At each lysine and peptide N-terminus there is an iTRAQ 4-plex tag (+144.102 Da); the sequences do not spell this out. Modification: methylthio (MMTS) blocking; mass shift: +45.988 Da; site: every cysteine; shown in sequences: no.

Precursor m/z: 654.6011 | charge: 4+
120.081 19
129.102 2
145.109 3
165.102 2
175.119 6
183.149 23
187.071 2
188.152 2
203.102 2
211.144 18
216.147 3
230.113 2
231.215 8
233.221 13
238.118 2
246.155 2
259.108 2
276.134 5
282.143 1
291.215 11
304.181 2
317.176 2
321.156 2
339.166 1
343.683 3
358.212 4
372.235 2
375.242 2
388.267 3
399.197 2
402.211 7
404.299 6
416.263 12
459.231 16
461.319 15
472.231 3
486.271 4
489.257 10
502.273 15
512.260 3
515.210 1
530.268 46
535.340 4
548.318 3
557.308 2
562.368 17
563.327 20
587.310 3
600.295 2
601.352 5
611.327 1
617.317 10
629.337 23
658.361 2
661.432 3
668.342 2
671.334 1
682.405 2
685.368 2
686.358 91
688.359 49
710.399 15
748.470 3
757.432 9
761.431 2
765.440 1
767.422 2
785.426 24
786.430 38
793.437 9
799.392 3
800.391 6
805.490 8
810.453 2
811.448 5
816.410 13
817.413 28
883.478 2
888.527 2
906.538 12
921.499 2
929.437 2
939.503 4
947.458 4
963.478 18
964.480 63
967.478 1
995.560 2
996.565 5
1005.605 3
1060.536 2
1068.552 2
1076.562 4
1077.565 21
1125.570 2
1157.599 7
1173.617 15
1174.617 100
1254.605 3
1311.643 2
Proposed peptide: GTIFFTQEGEGPTTVTGSVTGLK - confident, 99%
Modified residues: only the fixed ones
Chemical formula: C111[13C]6H187N27[15N]2O38
Calculated mass: 2614.3734 Da
Share of listed intensity explained: 19%
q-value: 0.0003
Order taken from the database: G1-I3, P12-T14
Fragment matches: 120.081 [imm F], 145.109 [cleaved tag], 291.215 [y_1], 388.267 [a_3], 404.299 [y_2], 416.263 [b_3], 461.319 [y_3], 535.340 [a_4], 562.368 [y_4], 563.327 [b_4], 661.432 [y_5], 682.405 [a_5], 710.399 [b_5], 748.470 [y_6], 793.437 [b_6-H2O], 805.490 [y_7], 811.448 [b_6], 888.527 [y_8-H2O], 906.538 [y_8], 921.499 [b_7-H2O], 939.503 [b_7], 1005.605 [y_9], 1068.552 [b_8], 1125.570 [b_9], 1254.605 [b_10], 1311.643 [b_11]
Likely co-fragmented peptide: AGEGAVGVPLFQAQWGAR (3+), giving 175.119 [y_1], 246.155 [y_2], 402.211 [b_3], 459.231 [b_4], 489.257 [y_4], 530.268 [b_5], 617.317 [y_5], 629.337 [b_6], 686.358 [b_7], 785.426 [b_8], 816.410 [y_7], 963.478 [y_8], 995.560 [b_10], 1076.562 [y_9], 1173.617 [y_10]

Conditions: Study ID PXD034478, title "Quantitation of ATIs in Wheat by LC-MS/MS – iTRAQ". The study's record names Triticum aestivum and Triticum turgidum subsp. durum. Sample details: material: wholemeal flour (grain); extract: total extractable protein (50% 1-propanol, Tris-HCl, DTT), tryptic peptides; itraq mix: control cultivar (114, 116) and ATI-silenced line (115, 117). Protein digestion was performed with trypsin. Acquired on Q Exactive HF.